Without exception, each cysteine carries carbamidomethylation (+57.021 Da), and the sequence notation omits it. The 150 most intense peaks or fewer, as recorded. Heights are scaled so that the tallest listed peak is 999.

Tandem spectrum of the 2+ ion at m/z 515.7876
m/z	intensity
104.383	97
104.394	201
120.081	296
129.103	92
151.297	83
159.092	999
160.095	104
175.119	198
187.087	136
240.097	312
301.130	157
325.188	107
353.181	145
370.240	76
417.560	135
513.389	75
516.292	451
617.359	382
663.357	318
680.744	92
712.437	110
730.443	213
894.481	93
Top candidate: GGWLTELVR - 0.90
Formula: C47H75N13O13
Calculated monoisotopic mass: 1029.5607 Da
Error: -0.1 ppm
Matched intensity: 46%
Bonds covered: 3 of 8
Protein: Cyclopropane-fatty-acyl-phospholipid synthase (L490_3216, A0ABR4RAF6)
Residues: 90-98
Taxon: Bordetella bronchiseptica
Precursor neutral mass: 1029.561 Da
Residues whose order the peaks leave open: G1-W3, T5-V8
Peak labels: 159.092 Imm-W, 617.359 y5, 730.443 y6, 175.119 y1, 301.130 b3, 712.437 y6-H2O, 160.095 Imm-W isotope, 370.240 y3-NH3

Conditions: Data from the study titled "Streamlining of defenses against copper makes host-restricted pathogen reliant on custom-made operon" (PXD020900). The sample was obtained from Bordetella bronchiseptica. Experimental condition: material: cells; medium: Stainer-Scholte medium. Digested with trypsin. Spectra were acquired on Q Exactive.